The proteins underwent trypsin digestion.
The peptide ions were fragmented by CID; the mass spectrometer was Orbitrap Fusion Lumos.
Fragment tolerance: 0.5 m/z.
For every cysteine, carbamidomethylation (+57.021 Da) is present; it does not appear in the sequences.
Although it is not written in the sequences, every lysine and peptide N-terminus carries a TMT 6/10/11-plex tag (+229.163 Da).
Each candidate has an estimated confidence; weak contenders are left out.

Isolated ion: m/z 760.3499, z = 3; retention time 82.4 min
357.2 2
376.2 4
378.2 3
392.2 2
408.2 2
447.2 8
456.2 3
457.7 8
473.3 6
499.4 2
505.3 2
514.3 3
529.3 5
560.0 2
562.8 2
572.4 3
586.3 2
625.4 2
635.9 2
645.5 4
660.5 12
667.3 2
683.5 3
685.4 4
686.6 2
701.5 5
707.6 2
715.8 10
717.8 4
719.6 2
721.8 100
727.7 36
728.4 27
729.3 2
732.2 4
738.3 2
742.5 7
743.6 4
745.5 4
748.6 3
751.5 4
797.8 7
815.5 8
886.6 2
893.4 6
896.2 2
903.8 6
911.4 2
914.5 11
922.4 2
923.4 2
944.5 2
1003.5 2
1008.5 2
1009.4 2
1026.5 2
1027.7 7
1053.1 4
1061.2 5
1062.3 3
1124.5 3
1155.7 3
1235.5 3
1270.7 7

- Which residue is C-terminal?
  Arginine, i.e. R.

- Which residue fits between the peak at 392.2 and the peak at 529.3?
  Observed difference: 137.1. Matching residue: histidine (H). Residue mass: 137.1.

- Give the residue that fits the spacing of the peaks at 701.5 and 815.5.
  Peak-to-peak difference 114.0; matches asparagine (N), residue mass 114.0.

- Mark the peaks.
  392.2 y3+ +CGR, 529.3 y4+ +H, 922.4 y7+ +S(+79.97)PE, 505.3 y8++ +S, 1124.5 y9+ +D, 660.5 y17+++, 572.4 b4+, 701.5 b5+ +E, 815.5 b6+ +N, 914.5 b7+ +V, 1027.7 b8+ +L, 1155.7 b9+ +Q, 1270.7 b10+ +D, 944.5 b15++, 1053.1 b17++ +CG, 1026.5 y9-H3PO4+, 1235.5 y10-NH3+, 727.7 prec-H3PO4+++

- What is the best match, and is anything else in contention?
  AASIENVLQDSS(+79.97)PEHCGR 90% / AASIENVLQDS(+79.97)SPEHCGR 5%
Too few site-determining ions to place the modification firmly.

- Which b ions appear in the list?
  b4, b5, b6, b7, b8, b9, b10, b15 and b17.

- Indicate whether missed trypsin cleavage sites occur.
  No, none.